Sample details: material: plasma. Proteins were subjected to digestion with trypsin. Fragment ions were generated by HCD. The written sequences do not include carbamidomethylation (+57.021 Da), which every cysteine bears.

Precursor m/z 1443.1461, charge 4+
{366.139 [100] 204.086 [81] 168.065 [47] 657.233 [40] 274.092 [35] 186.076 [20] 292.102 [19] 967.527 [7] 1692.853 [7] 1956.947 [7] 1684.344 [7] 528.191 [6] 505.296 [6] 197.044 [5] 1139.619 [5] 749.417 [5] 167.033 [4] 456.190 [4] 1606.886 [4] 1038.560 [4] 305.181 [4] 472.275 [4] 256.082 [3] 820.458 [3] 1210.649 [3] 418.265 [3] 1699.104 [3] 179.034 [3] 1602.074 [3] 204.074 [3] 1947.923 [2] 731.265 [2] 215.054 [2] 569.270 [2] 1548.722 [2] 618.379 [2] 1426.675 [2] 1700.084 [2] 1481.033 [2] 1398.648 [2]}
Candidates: no peptide assigned
Observed mass: 5768.555 Da